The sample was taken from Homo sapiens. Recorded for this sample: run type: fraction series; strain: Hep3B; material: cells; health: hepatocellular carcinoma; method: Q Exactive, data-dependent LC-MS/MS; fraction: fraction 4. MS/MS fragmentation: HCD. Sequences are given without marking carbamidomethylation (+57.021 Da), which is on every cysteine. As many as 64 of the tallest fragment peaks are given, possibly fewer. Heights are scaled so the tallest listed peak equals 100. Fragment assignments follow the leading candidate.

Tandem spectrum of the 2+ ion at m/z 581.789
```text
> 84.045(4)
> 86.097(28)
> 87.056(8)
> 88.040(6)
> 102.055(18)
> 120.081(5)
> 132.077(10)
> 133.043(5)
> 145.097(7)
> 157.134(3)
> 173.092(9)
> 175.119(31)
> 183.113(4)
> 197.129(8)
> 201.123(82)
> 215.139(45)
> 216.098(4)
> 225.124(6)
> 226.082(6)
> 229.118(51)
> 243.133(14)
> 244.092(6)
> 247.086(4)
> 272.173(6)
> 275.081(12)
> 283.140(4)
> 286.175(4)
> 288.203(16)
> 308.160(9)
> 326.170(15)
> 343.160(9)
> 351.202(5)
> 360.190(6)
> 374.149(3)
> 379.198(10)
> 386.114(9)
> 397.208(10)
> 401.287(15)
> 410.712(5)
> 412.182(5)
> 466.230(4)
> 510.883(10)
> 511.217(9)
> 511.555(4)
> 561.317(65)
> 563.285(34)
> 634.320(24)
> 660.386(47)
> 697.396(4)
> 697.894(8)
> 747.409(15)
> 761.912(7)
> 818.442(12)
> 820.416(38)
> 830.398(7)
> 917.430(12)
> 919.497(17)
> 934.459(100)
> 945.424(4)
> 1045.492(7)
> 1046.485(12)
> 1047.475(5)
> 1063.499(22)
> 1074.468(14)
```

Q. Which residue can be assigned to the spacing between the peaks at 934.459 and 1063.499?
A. A residue mass of 129.043, that of glutamate (E), matches the observed gap of 129.040.

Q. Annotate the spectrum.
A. y1 +R at 175.12; y2 +L at 288.20; y3 +L at 401.29; y4 +C at 561.32; y5 +V at 660.39; y6 +C at 820.42; y6++ at 410.71; y7 +N at 934.46; y8 +E at 1063.50; b2 +VE at 229.12; b3 +N at 343.16; y7-NH3 at 917.43; y8-H2O at 1045.49; a2 at 201.12; int(EN-CO) at 216.10; int(EN-H2O) at 226.08; int(EN) at 244.09; int(NC-CO) at 247.09; int(NC) at 275.08; int(NCV) at 374.15; Imm-E-H2O at 84.05; Imm-L/I at 86.10; Imm-N at 87.06; Imm-E at 102.06; Imm-C(cam) at 133.04

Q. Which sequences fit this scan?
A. VENCVCLLR
Est. probability: 90%
Close rivals: VENCVCILR (10%)

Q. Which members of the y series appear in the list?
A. y1, y2, y3, y4, y5, y6, y7 and y8.